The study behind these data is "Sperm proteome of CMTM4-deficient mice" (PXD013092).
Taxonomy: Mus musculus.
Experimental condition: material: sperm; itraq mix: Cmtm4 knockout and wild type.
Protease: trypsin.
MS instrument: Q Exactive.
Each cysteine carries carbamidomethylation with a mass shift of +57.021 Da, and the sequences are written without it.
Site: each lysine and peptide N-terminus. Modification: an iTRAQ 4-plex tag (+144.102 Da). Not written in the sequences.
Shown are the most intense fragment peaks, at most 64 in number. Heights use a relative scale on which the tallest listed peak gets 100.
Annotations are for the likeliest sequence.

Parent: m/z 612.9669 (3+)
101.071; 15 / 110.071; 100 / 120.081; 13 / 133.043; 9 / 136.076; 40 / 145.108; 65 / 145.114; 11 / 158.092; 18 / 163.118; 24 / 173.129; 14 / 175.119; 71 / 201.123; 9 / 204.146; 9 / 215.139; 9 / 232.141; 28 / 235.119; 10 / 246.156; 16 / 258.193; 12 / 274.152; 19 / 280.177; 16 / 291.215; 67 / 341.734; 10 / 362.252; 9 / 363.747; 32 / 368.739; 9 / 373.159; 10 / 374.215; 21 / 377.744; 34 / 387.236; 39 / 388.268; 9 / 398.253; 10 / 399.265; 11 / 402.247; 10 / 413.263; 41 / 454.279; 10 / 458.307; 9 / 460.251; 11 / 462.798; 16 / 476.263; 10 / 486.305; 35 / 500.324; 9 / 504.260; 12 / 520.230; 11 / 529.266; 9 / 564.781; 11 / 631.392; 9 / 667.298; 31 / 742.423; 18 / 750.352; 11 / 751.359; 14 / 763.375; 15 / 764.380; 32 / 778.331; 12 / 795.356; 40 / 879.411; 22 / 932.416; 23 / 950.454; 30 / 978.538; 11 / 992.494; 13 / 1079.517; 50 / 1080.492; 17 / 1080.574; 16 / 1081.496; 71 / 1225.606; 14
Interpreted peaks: {"175.119": "y1 +R", "232.141": "y2 +G", "520.230": "y4 +QC", "667.298": "y5 +F", "795.356": "y6 +Q", "932.416": "y7 +H", "274.152": "b1 +E", "387.236": "b2 +L", "486.305": "b3 +V", "742.423": "b5 +QQ", "158.092": "y1-NH3", "778.331": "y6-NH3", "246.156": "a1", "458.307": "a3", "101.071": "immonium Q", "110.071": "immonium H", "120.081": "immonium F", "133.043": "immonium C(cam)", "136.076": "immonium Y", "145.108": "intact tag"}
Best match: ELVQQYHQFQCGR 99%
PTMs: only the fixed ones
Chemical formula: C77[13C]3H121N24[15N]O23S
Calculated monoisotopic mass: 1835.8859 Da
Precursor mass error: -3.8 ppm
Explained intensity: 43%
Bonds covered: 10 of 12
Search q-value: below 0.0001
Protein match: BRISC and BRCA1-A complex member 2 (Babam2, Q8K3W0)
Taxon: Mus musculus
Stretches of unproven order: Q10-C11